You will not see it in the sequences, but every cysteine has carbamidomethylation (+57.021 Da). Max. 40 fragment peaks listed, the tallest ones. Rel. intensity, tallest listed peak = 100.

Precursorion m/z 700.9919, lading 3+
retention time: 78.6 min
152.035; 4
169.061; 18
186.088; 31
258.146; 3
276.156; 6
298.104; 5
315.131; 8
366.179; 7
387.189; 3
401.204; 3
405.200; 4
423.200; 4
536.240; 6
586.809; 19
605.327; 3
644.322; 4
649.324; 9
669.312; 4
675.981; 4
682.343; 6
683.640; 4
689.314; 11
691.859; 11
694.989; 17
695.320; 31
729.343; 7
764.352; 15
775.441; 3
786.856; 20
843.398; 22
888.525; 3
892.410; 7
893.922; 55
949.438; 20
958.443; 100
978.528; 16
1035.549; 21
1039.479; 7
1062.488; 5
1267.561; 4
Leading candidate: GQETLDRFDFQDLMEEK (99%)
Bonds covered: 12 of 16
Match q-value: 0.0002
Source protein: Probable ATP-dependent transporter SufC (sufC, P77499)
Taxon: Escherichia coli
Neutral mass: 2099.954 Da
Peaks accounted for:
152.035; 4 ?
169.061; 18 b2-NH3
186.088; 31 b2
258.146; 3 y2-H2O
276.156; 6 y2
298.104; 5 b3-NH3
315.131; 8 b3
366.179; 7 ?
387.189; 3 y3-H2O
401.204; 3 ?
405.200; 4 y3
423.200; 4 ?
536.240; 6 y4
586.809; 19 ?
605.327; 3 ?
644.322; 4 ?
649.324; 9 y5
669.312; 4 b11^2+
675.981; 4 ?
682.343; 6 ?
683.640; 4 ?
689.314; 11 ?
691.859; 11 ?
694.989; 17 parent-H2O^3+
695.320; 31 parent-NH3^3+
729.343; 7 y11^2+
764.352; 15 y6
775.441; 3 ?
786.856; 20 y12^2+
843.398; 22 y13^2+
888.525; 3 ?
892.410; 7 y7
893.922; 55 y14^2+
949.438; 20 y15-H2O^2+
958.443; 100 y15^2+
978.528; 16 ?
1035.549; 21 ?
1039.479; 7 y8
1062.488; 5 b9
1267.561; 4 ?

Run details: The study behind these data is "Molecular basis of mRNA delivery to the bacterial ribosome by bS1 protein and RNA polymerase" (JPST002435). The sample comes from Escherichia coli. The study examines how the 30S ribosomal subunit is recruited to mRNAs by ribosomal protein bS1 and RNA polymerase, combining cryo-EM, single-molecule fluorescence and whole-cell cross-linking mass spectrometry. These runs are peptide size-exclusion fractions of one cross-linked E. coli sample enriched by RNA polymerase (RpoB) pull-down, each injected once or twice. Sample conditions: fraction: peptide SEC fraction 9. The peptides come from proteins digested with trypsin. Recorded with HCD fragmentation (instrument: Orbitrap Fusion Lumos).